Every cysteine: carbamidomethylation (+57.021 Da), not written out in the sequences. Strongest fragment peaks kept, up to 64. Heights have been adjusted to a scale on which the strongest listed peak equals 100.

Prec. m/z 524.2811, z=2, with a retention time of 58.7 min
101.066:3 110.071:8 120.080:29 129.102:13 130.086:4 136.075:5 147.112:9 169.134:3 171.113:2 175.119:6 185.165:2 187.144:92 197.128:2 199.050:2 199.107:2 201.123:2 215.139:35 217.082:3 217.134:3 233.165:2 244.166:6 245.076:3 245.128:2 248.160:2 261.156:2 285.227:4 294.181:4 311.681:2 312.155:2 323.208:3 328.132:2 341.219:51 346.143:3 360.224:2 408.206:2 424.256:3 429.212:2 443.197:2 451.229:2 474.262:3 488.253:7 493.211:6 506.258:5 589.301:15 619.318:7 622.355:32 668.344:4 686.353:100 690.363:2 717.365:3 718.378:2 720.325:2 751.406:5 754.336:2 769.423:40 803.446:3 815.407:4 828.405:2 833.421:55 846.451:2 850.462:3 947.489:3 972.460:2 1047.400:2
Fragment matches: y1 147.112; y2 244.166; y3 341.219; y4 488.253; y5 589.301; y6 686.353; y7 833.421; b2 215.139; y1-H2O 129.102; y1-NH3 130.086; y3-H2O 323.208; y4-CH4SO 424.256; y6-CH4SO 622.355; y6-H2O 668.344; y7-CH4SO 769.423; y7-H2O 815.407; y7-H2O 2+ 408.206; b2-H2O 197.128; a2 187.144; int PT-CO 171.113; int PT 199.107; int FP-CO 217.134; int FP 245.128; int PTM(+15.99)-H2O 328.132; int PTM(+15.99) 346.143; int PTM(+15.99)P 443.197; int FPTM(+15.99) 493.211; imm F 120.080
Peptide: TIFPTM(+15.99)PPK
Reliability: 99%
Molecular formula: C49H78N10O13S
Calculated mass: 1046.5471 Da
Neutral mass: 1046.548 Da
Residues the ladder does not order: T1-I2

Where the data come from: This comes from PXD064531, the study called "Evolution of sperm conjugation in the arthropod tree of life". Sample details: organism: Cuerna striata; material: spermatostyles (pooled from several males); extract: SDS-PAGE gel slice, in-gel tryptic digest; fraction: gel slice 4. Proteolytic enzyme: trypsin. Acquisition was done on Orbitrap Fusion Lumos.